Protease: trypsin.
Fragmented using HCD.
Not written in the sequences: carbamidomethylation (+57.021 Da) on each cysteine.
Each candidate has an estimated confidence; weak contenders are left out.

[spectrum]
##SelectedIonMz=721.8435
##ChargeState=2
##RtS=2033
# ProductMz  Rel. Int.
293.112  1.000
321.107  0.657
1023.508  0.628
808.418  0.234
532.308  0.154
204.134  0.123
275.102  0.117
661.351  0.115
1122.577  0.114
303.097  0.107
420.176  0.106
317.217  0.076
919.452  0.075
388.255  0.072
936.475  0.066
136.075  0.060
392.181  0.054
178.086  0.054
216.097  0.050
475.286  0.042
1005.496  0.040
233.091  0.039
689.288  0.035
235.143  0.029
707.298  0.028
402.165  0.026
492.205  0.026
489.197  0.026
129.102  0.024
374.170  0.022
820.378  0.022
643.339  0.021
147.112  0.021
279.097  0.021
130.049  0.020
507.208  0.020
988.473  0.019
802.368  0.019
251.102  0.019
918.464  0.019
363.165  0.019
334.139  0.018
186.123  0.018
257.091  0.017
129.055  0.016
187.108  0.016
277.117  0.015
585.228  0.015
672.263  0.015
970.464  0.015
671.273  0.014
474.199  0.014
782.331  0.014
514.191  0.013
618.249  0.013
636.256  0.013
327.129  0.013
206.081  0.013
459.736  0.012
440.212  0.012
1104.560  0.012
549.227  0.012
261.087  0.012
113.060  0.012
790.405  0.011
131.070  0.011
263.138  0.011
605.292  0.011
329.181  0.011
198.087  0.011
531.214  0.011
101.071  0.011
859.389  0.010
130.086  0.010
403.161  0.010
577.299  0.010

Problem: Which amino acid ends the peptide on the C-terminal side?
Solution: K, that is, lysine.

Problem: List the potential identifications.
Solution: [Acetyl]-DYVSQFEGSALGK
Probability correct: 99%

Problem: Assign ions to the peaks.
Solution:
147.112,y1
204.134,y2
317.217,y3
388.255,y4
475.286,y5
532.308,y6
661.351,y7
808.418,y8
936.475,y9
1023.508,y10
1122.577,y11
321.107,b2
420.176,b3
507.208,b4
782.331,b6
129.102,y1-H2O
130.086,y1-NH3
186.123,y2-H2O
187.108,y2-NH3
643.339,y7-H2O
790.405,y8-H2O
918.464,y9-H2O
919.452,y9-NH3
459.736,y9-H2O++
1005.496,y10-H2O
1104.560,y11-H2O
303.097,b2-H2O
402.165,b3-H2O
489.197,b4-H2O
130.049,a1
293.112,a2
392.181,a3
198.087,internal-SQ-H2O
216.097,internal-SQ
235.143,internal-YV-CO
263.138,internal-YV
277.117,internal-FE
329.181,internal-GSAL
334.139,internal-FEG
363.165,internal-SQF
492.205,internal-SQFE
101.071,immonium Q
136.075,immonium Y

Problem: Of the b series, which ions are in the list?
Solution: b2, b3, b4 and b6.

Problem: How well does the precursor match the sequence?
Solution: Against the calculated m/z of 721.8435, the error is -0.1 ppm.

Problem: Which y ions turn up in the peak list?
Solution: y1, y2, y3, y4, y5, y6, y7, y8, y9, y10 and y11.

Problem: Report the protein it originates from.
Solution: Apolipoprotein A-I (APOA1, P02647), residues 52 to 64.